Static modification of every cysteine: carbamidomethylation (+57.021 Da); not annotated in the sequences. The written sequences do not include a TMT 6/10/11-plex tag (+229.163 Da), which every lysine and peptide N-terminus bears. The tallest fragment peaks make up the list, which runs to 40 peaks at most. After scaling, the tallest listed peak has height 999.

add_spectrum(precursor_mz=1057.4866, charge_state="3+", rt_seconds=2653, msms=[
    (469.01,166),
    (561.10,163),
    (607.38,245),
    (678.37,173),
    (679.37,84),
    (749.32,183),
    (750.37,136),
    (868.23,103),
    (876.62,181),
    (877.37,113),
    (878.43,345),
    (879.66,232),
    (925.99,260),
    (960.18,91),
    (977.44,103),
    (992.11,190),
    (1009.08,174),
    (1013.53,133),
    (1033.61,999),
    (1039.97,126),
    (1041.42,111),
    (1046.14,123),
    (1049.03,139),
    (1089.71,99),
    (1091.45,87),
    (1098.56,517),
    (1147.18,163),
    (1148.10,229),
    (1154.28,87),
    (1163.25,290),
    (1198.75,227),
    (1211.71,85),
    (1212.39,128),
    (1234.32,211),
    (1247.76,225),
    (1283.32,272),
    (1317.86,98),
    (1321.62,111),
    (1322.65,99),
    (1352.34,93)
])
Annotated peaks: y4 at 607.38, y5 +A at 678.37, y6 +A at 749.32, y7 +E at 878.43, y8 +V at 977.44, y9 +N at 1091.45, y11 +TE at 1321.62, b4 2+ at 469.01, b15 2+ at 1147.18, b16 2+ +E at 1211.71, b6-H3PO4 2+ at 561.10, b11-H3PO4 2+ at 876.62, y5 13C at 679.37, y11 13C at 1322.65
Peptide matches:
1. SKFDS[Phospho]DEEEEDTENVEAASSGK (confidence 0.50)
2. S[Phospho]KFDSDEEEEDTENVEAASSGK (confidence 0.35)
Protein: Arginine/serine-rich protein PNISR (PNISR, Q8TF01)
Location: 286-307
Species: Homo sapiens

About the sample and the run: Species sampled: Homo sapiens. Experimental condition: strain: HEK293T; material: cells; extract: phosphopeptide enrichment (Fe-NTA); fraction: 4. Peptides were produced with trypsin as the protease. The spectra come from Orbitrap Fusion Lumos, and fragmentation was by CID. MS2 resolution: low (0.5 m/z tolerance).